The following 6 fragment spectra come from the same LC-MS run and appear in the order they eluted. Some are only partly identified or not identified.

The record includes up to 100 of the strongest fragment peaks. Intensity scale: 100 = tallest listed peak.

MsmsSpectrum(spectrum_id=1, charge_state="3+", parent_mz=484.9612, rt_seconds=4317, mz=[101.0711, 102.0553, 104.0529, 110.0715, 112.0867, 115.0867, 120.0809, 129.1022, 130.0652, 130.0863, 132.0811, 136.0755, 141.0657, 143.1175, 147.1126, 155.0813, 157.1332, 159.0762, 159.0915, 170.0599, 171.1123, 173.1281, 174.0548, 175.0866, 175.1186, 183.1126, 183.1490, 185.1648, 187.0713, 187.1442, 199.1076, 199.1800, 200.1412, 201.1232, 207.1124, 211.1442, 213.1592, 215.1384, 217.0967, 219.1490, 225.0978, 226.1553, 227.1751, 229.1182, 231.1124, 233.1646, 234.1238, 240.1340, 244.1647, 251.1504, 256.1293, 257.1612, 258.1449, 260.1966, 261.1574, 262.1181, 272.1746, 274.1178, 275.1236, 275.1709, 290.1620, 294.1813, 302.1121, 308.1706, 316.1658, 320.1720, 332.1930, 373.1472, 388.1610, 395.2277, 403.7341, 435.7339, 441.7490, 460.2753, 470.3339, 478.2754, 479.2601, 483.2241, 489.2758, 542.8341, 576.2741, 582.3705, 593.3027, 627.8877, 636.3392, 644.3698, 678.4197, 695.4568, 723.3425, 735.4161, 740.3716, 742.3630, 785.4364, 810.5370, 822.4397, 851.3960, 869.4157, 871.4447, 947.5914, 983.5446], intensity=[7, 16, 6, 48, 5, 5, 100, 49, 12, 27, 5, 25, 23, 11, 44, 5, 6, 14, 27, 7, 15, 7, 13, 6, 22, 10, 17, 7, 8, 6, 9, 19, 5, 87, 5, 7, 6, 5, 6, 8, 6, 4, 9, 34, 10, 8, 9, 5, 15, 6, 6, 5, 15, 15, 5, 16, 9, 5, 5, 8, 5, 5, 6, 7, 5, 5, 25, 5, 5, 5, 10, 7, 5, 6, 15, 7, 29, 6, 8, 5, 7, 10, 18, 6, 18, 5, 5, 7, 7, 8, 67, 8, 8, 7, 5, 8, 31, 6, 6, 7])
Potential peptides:
1. [Formyl]-GIGIHHGGLLPILK (prob. 65%)
2. other (prob. 35%)
Explained peaks: 147.1126 [y1+], 260.1966 [y2+], 187.1442 [y3++], 470.3339 [y4+], 810.5370 [y8+], 542.8341 [y10++], 627.8877 [y12++], 199.1076 [b2+], 256.1293 [b3+], 435.7339 [b9++], 983.5446 [b10+], 129.1022 [y1-H2O+], 130.0863 [y1-NH3+], 171.1123 [a2+], 110.0715 [imm H]

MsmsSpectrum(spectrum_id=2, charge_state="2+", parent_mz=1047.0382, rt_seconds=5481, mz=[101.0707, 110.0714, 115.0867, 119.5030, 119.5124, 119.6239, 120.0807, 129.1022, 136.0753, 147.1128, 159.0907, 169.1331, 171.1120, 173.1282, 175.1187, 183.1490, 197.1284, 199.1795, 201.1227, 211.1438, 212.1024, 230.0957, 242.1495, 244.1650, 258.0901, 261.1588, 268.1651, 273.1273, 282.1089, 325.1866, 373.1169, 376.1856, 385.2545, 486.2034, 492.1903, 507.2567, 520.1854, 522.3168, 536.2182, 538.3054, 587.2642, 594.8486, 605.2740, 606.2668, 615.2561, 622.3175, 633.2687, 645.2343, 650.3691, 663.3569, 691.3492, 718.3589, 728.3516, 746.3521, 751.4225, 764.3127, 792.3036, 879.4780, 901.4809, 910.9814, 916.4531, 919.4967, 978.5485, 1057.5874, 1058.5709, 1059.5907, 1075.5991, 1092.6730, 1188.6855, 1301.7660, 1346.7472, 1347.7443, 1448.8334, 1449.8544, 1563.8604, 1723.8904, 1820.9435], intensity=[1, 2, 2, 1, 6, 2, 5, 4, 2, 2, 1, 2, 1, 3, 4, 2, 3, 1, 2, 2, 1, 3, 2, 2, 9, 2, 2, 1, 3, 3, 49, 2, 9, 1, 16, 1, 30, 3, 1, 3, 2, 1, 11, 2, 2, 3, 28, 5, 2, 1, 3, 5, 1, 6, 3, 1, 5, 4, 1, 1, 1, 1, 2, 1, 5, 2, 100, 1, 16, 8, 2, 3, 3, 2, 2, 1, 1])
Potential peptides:
1. [Formyl]-MIPC[Carbamidomethyl]DFLIPVQTQHPIR (prob. 90%)
Chemical formula: C94H149N25O25S2
Calculated monoisotopic mass: 2092.0598 Da
Mass error: +1.0 ppm
Explained peaks: 175.1187 [y1+], 385.2545 [y3+], 522.3168 [y4+], 650.3691 [y5+], 751.4225 [y6+], 879.4780 [y7+], 978.5485 [y8+], 1075.5991 [y9+], 538.3054 [y9++], 1188.6855 [y10+], 594.8486 [y10++], 1301.7660 [y11+], 1448.8334 [y12+], 1563.8604 [y13+], 1723.8904 [y14+], 1820.9435 [y15+], 910.9814 [y15++], 273.1273 [b2+], 645.2343 [b5+], 792.3036 [b6+], 1057.5874 [y9-H2O+], 1058.5709 [y9-NH3+], 764.3127 [a6+], 169.1331 [int. PV-CO], 183.1490 [int. IP-CO], 197.1284 [int. PV], 211.1438 [int. IP], 230.0957 [int. PC[Carbamidomethyl]-CO], 258.0901 [int. PC[Carbamidomethyl]], 261.1588 [int. FL], 325.1866 [int. PVQ], 373.1169 [int. PC[Carbamidomethyl]D], 376.1856 [int. DFL], 486.2034 [int. IPC[Carbamidomethyl]D], 520.1854 [int. PC[Carbamidomethyl]DF], 536.2182 [int. C[Carbamidomethyl]DFL], 633.2687 [int. PC[Carbamidomethyl]DFL], 691.3492 [int. PVQTQH], 746.3521 [int. PC[Carbamidomethyl]DFLI], 101.0707 [imm Q], 110.0714 [imm H], 120.0807 [imm F]

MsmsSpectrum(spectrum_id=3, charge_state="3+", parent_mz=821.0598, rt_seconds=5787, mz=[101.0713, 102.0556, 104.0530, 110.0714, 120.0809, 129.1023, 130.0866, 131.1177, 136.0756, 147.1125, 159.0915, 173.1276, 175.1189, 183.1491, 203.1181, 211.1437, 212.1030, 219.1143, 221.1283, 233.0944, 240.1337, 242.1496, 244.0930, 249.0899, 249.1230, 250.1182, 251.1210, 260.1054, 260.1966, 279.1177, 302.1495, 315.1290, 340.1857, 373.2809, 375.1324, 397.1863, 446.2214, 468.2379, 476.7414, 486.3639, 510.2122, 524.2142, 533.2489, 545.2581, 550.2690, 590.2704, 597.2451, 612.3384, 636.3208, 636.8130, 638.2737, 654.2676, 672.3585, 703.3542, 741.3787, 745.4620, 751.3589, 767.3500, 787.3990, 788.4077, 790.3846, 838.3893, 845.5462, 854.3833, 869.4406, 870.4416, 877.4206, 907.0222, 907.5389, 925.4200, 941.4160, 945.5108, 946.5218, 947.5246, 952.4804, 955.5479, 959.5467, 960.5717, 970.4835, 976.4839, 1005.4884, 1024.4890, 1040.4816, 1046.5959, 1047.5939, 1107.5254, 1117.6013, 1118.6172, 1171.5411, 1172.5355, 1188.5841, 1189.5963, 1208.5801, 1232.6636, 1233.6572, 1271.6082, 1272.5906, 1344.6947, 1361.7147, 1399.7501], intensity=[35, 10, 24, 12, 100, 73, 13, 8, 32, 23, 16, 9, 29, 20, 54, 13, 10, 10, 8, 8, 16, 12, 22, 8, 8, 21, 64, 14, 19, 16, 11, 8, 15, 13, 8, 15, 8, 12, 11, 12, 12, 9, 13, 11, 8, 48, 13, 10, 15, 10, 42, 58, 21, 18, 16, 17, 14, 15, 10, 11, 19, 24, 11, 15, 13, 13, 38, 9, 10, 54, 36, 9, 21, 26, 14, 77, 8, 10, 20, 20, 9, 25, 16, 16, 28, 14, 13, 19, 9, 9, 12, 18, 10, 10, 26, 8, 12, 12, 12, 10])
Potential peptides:
1. GSEKPLEQTFATMVSSLGSGMM[Oxidation]R with an M+1 precursor (prob. 50%)
2. GSEKPLEQTFATMVSSLGSGM[Oxidation]MR with an M+1 precursor (prob. 50%)
Localization is not certain.
Explained peaks, assuming the first: 175.1189 [y1+], 510.2122 [y4+], 597.2451 [y5+], 654.2676 [y6+], 767.3500 [y7+], 854.3833 [y8+], 941.4160 [y9+], 1040.4816 [y10+], 1171.5411 [y11+], 1272.5906 [y12+], 612.3384 [b6+], 741.3787 [b7+], 869.4406 [b8+], 970.4835 [b9+], 1188.5841 [b11+], 533.2489 [y5-CH4SO+], 590.2704 [y6-CH4SO+], 703.3542 [y7-CH4SO+], 790.3846 [y8-CH4SO+], 877.4206 [y9-CH4SO+], 976.4839 [y10-CH4SO+], 1107.5254 [y11-CH4SO+], 1208.5801 [y12-CH4SO+], 952.4804 [b9-H2O+], 476.7414 [b9-H2O++], 550.2690 [b10-H2O++], 1271.6082 [b12-H2O+], 636.3208 [b12-H2O++], 636.8130 [b12-NH3++], 751.3589 [b14-H2O++], 838.3893 [b16-H2O++], 340.1857 [int. PLE], 101.0713 [imm Q], 102.0556 [imm E], 104.0530 [imm M], 120.0809 [imm F], 870.4416 [b8+ M+1], 1172.5355 [y11+ M+1], 1189.5963 [b11+ M+1]

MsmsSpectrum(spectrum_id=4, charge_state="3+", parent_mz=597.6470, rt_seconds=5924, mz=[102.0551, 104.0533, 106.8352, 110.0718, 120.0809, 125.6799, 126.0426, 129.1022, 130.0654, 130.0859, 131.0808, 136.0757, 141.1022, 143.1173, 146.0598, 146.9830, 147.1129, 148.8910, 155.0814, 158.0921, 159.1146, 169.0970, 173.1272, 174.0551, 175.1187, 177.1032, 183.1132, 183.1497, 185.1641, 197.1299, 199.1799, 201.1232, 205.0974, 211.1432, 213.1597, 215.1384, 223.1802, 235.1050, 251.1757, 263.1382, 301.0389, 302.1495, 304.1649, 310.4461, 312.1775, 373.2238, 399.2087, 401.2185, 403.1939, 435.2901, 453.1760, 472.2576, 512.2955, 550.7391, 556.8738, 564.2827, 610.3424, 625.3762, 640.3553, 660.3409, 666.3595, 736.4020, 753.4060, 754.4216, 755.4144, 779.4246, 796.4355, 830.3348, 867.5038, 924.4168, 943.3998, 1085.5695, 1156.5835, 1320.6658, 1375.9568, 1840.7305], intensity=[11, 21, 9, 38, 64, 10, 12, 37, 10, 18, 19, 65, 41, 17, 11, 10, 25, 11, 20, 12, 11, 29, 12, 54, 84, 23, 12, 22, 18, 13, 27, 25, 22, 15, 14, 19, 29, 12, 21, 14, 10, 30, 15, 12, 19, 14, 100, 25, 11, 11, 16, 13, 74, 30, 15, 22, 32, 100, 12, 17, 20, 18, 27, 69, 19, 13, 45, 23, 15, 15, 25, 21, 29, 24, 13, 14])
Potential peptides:
1. APGFVYAW[Dioxidation]LELISHR (prob. 90%)
Chemical formula: C85H123N21O22
Calculated monoisotopic mass: 1789.9152 Da
Mass error: +2.2 ppm
Explained peaks: 175.1187 [y1+], 312.1775 [y2+], 399.2087 [y3+], 512.2955 [y4+], 625.3762 [y5+], 754.4216 [y6+], 867.5038 [y7+], 1085.5695 [y8+], 660.3409 [y10++], 169.0970 [b2+], 472.2576 [b5+], 924.4168 [b8+], 158.0921 [y1-NH3+], 736.4020 [y6-H2O+], 141.1022 [a2+], 155.0814 [int. PG], 173.1272 [int. IS-CO], 177.1032 [int. GF-CO], 183.1132 [int. IS-H2O], 201.1232 [int. IS], 205.0974 [int. GF], 263.1382 [int. VY], 302.1495 [int. PGF], 304.1649 [int. GFV], 401.2185 [int. PGFV], 403.1939 [int. AW[Dioxidation]L], 453.1760 [int. YAW[Dioxidation]], 564.2827 [int. PGFVY], 102.0551 [imm E], 110.0718 [imm H], 120.0809 [imm F], 136.0757 [imm Y]

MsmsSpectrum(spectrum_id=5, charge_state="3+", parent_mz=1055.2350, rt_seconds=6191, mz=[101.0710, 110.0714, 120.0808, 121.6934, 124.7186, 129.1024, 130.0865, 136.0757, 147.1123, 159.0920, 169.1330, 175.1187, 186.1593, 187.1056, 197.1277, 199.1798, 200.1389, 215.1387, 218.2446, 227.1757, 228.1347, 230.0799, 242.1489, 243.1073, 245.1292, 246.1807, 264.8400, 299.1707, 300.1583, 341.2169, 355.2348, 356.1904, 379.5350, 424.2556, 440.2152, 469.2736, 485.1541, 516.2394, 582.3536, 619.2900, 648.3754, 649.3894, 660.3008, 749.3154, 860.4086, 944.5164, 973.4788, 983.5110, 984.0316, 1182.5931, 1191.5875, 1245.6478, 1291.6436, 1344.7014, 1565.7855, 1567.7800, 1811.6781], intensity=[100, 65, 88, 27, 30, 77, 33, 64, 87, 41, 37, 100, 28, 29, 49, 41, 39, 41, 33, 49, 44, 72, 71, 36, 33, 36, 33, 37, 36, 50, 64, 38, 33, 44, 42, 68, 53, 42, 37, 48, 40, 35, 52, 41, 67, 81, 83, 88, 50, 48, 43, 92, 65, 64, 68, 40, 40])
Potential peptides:
1. LLQNLTVQAESPFGVGALTHLLLSGSPEDR with an M+1 precursor (prob. 70%)
2. LLQNLTVQ[Deamidated]AESPFGVGALTHLLLSGSPEDR (prob. 15%)
Deamidation and a 13C precursor both add about 1 Da.
Explained peaks, assuming the first: 175.1187 [y1+], 516.2394 [y4+], 660.3008 [y6+], 860.4086 [y8+], 973.4788 [y9+], 983.5110 [y19++], 227.1757 [b2+], 355.2348 [b3+], 469.2736 [b4+], 582.3536 [b5+], 1182.5931 [y23-NH3++], 199.1798 [a2+], 228.1347 [int. VGA], 242.1489 [int. GAL], 299.1707 [int. VQA], 341.2169 [int. VGAL], 356.1904 [int. LQN], 101.0710 [imm Q], 110.0714 [imm H], 120.0808 [imm F]

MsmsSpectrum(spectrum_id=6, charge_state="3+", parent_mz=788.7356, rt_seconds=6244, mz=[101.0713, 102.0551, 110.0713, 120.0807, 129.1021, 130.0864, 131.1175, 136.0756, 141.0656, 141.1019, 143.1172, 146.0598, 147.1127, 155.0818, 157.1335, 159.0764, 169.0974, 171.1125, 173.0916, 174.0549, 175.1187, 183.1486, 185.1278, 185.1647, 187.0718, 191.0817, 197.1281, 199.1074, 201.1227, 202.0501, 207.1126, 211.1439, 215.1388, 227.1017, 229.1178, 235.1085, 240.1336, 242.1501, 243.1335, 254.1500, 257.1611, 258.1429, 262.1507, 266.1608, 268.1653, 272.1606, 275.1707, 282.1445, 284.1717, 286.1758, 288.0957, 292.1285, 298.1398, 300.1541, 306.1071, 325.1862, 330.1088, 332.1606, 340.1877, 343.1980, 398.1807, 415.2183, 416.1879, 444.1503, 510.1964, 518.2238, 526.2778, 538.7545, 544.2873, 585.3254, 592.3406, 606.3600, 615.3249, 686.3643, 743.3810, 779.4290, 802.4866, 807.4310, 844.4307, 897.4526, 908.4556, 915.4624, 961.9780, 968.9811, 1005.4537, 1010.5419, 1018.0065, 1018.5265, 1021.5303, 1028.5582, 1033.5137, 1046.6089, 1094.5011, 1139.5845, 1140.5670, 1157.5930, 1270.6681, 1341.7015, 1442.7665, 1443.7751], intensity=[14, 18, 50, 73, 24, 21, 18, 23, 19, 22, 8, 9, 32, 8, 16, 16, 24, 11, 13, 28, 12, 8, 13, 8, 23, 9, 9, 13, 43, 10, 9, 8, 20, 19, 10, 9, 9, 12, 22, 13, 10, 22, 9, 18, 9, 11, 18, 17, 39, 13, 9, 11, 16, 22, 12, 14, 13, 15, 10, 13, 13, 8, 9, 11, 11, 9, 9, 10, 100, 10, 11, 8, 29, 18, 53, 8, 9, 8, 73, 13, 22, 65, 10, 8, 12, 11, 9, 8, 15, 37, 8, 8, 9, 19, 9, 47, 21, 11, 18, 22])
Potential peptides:
1. ADIW[Dioxidation]SFGITAIELATGAAPYHK (prob. 90%)
Chemical formula: C109H162N26O33
Calculated monoisotopic mass: 2363.1798 Da
Mass error: +2.2 ppm
Explained peaks: 147.1127 [y1+], 284.1717 [y2+], 544.2873 [y4+], 615.3249 [y5+], 686.3643 [y6+], 743.3810 [y7+], 844.4307 [y8+], 915.4624 [y9+], 1028.5582 [y10+], 1157.5930 [y11+], 1270.6681 [y12+], 1341.7015 [y13+], 1442.7665 [y14+], 187.0718 [b2+], 300.1541 [b3+], 518.2238 [b4+], 1094.5011 [b10+], 129.1021 [y1-H2O+], 130.0864 [y1-NH3+], 266.1608 [y2-H2O+], 526.2778 [y4-H2O+], 897.4526 [y9-H2O+], 1010.5419 [y10-H2O+], 1139.5845 [y11-H2O+], 1140.5670 [y11-NH3+], 282.1445 [b3-H2O+], 1005.4537 [b9-H2O+], 159.0764 [a2+], 272.1606 [a3+], 141.1019 [int. AP-CO], 143.1172 [int. GI-CO], 155.0818 [int. TA-H2O], 157.1335 [int. AI-CO], 169.0974 [int. AP], 171.1125 [int. GI], 173.0916 [int. TA], 185.1278 [int. AI], 197.1281 [int. IT-H2O], 201.1227 [int. DI-CO], 207.1126 [int. SF-CO], 215.1388 [int. IT], 229.1178 [int. DI], 235.1085 [int. SF], 240.1336 [int. AAP], 243.1335 [int. IE], 268.1653 [int. ITA-H2O], 286.1758 [int. ITA], 288.0957 [int. W[Dioxidation]S-H2O], 292.1285 [int. SFG], 306.1071 [int. W[Dioxidation]S], 332.1606 [int. IW[Dioxidation]], 343.1980 [int. GITA], 398.1807 [int. PYH], 415.2183 [int. TAIE], 510.1964 [int. W[Dioxidation]SFG], 102.0551 [imm E], 110.0713 [imm H], 120.0807 [imm F], 136.0756 [imm Y], 1443.7751 [y14+ M+1]

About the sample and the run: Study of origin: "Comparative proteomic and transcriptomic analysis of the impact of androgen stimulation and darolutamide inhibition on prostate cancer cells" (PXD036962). Sample source (organism): Homo sapiens. Sample conditions: strain: VCaP; material: prostate cancer cell line. Protein digestion was performed with trypsin. Acquired on Q Exactive Plus with HCD.